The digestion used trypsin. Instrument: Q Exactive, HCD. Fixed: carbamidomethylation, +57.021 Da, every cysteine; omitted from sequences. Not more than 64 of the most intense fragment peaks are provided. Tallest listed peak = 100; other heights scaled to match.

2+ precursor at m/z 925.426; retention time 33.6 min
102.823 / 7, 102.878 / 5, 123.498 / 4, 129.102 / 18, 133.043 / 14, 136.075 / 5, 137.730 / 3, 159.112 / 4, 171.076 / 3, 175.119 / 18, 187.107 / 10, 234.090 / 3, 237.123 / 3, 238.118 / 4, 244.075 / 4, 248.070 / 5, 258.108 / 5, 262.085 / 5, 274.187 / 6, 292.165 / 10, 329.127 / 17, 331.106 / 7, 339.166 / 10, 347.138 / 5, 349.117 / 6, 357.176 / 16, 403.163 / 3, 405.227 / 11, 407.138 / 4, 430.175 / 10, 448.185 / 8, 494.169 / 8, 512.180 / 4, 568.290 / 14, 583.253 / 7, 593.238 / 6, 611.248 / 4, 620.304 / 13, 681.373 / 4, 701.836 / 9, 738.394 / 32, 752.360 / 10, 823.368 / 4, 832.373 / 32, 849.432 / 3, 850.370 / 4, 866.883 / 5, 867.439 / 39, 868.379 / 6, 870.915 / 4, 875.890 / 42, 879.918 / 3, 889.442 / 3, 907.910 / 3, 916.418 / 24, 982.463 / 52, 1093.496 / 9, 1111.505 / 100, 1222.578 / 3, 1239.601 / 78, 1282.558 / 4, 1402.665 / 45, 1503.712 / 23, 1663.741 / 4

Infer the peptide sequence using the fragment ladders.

The precursor m/z of 925.426 at charge 2+ translates to a neutral mass of 1848.837 Da.

y ladder (C-terminus first), start = water + proton (19.018):
y1 175.119: +156.101 = R
y2 274.187: +99.068 = V
y3 405.227: +131.040 = M
y4 568.290: +163.063 = Y
y5 681.373: +113.083 = L/I
y6 738.394: +57.021 = G
y7 867.439: +129.045 = E
y8 982.463: +115.024 = D
y9 1111.505: +129.042 = E
y10 1239.601: +128.096 = K
y11 1402.665: +163.064 = Y
y12 1503.712: +101.047 = T
y13 1663.741: +160.029 = C(+57.02)
Subtracting the last y ion from MH+: 186.10 = a gap (could be S + V, in either order)

Starting from a proton (1.007), the b series reads from the N-terminus:
b2 187.107: +186.100 = a gap (could be S + V, in either order)
b3 347.138: +160.031 = C(+57.02)
b4 448.185: +101.047 = T
b5 611.248: +163.063 = Y
b7 868.379: +257.131 = a gap (could be A + W, or E + K, or R + T, in either order)
b 1282.558: +414.179 = a gap (residues unknown)

Reading, N- to C-terminus: [186.100 Da]CTYKEDEGLYMVR (unresolved stretches are given as masses). Mass does not tell L from I, so L stands for either.

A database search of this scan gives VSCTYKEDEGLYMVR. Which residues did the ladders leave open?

186.100 = VS (calculated 186.100)
Peptide mass: 1848.839 Da (calculated).

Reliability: confident, 99%
Ions assigned: {"1111.51": "y9", "1239.60": "y10", "982.46": "y8", "1402.67": "y11", "875.89": "y14²⁺", "867.44": "y7", "832.37": "y13²⁺", "738.39": "y6", "916.42": "prec-H2O²⁺", "1503.71": "y12", "175.12": "y1", "329.13": "b3-H2O", "133.04": "immonium C(cam)", "568.29": "y4", "620.30": "y10²⁺", "405.23": "y3", "752.36": "y12²⁺", "430.18": "b4-H2O", "292.17": "int. YK", "187.11": "b2", "701.84": "y11²⁺", "1093.50": "y9-H2O", "448.19": "b4", "331.11": "int. SCT-H2O", "583.25": "a5", "868.38": "b7", "349.12": "int. SCT", "593.24": "b5-H2O", "274.19": "y2", "262.09": "int. CT", "136.08": "immonium Y", "347.14": "b3", "866.88": "y14-H2O²⁺", "248.07": "int. SC", "1663.74": "y13", "159.11": "a2", "823.37": "y13-H2O²⁺", "244.08": "int. CT-H2O", "850.37": "b7-H2O", "611.25": "b5", "512.18": "int. SCTY", "1282.56": "b11", "681.37": "y5", "849.43": "y7-H2O", "1222.58": "y10-NH3", "234.09": "int. CT-CO"}